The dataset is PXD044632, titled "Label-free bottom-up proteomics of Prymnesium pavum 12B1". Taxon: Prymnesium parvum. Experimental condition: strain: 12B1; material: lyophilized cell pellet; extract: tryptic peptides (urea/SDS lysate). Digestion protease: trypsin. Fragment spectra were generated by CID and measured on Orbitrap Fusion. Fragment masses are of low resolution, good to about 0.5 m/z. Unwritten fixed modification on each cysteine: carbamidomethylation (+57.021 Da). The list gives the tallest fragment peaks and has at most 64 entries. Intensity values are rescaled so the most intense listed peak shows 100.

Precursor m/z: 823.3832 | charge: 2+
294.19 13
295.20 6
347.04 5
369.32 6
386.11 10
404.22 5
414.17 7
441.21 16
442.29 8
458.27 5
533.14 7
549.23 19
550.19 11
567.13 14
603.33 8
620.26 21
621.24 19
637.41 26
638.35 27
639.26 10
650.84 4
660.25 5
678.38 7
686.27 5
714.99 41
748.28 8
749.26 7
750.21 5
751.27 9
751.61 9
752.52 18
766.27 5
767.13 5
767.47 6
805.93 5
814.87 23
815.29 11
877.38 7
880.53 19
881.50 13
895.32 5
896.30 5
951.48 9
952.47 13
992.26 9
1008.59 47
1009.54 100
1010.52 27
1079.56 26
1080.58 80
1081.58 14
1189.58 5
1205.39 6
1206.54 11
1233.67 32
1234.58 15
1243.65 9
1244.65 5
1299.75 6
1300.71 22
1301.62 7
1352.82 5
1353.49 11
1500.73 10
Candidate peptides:
* SMGAGYAGAENPVFFK (0.99)
Calculated monoisotopic mass: 1644.7606 Da
Mass error: -5.3 ppm
Matched intensity: 48%
Bonds covered: 10 of 15
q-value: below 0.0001
Protein: NAD(P) transhydrogenase, mitochondrial (AB1Y20_018514, A0AB34JNV4)
Protein positions: 1006-1021
Species: Prymnesium parvum
Measured neutral mass: 1644.752 Da
Labelled peaks: 294.19 = y2 | 441.21 = y3 | 637.41 = y5 | 751.61 = y6 | 880.53 = y7 | 951.48 = y8 | 1008.59 = y9 | 1079.56 = y10 | 1299.75 = y12 | 347.04 = b4 | 404.22 = b5 | 567.13 = b6 | 638.35 = b7 | 766.27 = b9 | 895.32 = b10 | 1009.54 = b11 | 386.11 = b5-H2O | 549.23 = b6-H2O | 620.26 = b7-H2O | 748.28 = b9-H2O | 877.38 = b10-H2O | 639.26 = b7 isotope | 881.50 = y7 isotope | 1010.52 = b11 isotope